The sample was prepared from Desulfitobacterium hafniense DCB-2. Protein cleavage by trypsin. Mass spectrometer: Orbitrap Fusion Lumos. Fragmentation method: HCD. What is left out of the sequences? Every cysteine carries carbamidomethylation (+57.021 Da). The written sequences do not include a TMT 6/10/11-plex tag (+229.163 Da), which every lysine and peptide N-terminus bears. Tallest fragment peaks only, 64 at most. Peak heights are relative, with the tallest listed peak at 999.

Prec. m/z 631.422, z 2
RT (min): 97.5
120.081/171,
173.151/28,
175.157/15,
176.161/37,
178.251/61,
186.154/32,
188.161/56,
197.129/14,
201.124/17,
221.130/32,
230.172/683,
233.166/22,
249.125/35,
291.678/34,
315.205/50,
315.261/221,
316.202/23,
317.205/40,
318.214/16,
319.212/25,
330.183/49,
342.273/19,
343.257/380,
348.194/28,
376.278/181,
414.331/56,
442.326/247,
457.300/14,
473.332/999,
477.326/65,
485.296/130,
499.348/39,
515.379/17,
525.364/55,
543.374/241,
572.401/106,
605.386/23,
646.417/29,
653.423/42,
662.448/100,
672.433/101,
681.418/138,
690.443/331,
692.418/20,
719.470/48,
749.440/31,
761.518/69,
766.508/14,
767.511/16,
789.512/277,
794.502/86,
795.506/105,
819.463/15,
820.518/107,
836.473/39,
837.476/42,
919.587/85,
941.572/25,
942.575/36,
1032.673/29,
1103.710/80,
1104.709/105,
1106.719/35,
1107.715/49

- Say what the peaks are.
  y1+ +K at 376.278 | y2+ +P at 473.332 | y3+ +V at 572.401 | y4+ +F at 719.470 | y5+ +T at 820.518 | y6+ +V at 919.587 | b1+ +L at 343.257 | b2+ +V at 442.326 | b3+ +T at 543.374 | b4+ +F at 690.443 | b5+ +V at 789.512 | b3-H2O+ at 525.364 | b4-H2O+ at 672.433 | a1+ at 315.261 | a2+ at 414.331 | a3+ at 515.379 | a4+ at 662.448 | a5+ at 761.518 | internal-VP at 197.129 | internal-VT at 201.124 | internal-TF-CO at 221.130 | internal-TF at 249.125 | internal-VTF-H2O at 330.183 | internal-VTF at 348.194 | Imm-F at 120.081 | whole tag at 230.172

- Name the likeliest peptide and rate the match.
  LVTFVPK
Match confidence: very high, 99%
Likely also present: SPAPVLFISGSQTK [z=3] - y2+ at 477.326 | b3+ at 485.296 | y3+ at 605.386 | b5+ at 681.418 | y4+ at 692.418 | y5+ at 749.440 | b6+ at 794.502 | y6+ at 836.473 | b7+ at 941.572